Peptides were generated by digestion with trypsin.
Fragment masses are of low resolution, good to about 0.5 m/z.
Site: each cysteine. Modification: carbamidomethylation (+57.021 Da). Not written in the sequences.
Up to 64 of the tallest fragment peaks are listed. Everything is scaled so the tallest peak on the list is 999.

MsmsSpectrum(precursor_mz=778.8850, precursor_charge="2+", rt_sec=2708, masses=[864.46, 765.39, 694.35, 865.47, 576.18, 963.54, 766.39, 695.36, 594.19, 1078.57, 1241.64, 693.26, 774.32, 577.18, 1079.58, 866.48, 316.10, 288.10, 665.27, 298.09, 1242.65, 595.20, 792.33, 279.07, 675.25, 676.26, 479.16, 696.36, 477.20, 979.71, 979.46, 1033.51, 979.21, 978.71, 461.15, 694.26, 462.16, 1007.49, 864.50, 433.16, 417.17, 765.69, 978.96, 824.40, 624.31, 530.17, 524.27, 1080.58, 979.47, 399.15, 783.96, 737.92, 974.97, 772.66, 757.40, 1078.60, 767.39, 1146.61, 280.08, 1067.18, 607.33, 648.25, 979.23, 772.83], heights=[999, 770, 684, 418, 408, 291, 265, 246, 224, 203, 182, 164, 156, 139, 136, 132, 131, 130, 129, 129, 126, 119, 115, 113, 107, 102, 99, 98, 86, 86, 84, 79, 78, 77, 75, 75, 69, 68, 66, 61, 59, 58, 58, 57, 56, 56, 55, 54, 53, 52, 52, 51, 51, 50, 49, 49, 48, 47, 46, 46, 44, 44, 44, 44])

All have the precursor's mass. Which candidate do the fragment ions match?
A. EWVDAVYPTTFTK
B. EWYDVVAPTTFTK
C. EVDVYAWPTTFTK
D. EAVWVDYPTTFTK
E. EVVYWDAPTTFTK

B

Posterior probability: 0.99
Interpreted peaks:
  694.35 y6
  765.39 y7
  864.46 y8
  963.54 y9
  1078.57 y10
  1241.64 y11
  316.10 b2
  479.16 b3
  594.19 b4
  693.26 b5
  792.33 b6
  298.09 b2-H2O
  461.15 b3-H2O
  576.18 b4-H2O
  675.25 b5-H2O
  774.32 b6-H2O
  288.10 a2
  665.27 a5
  1033.51 a9
  577.18 b4-H2O iso1
  695.36 y6 iso1
  1242.65 y11 iso1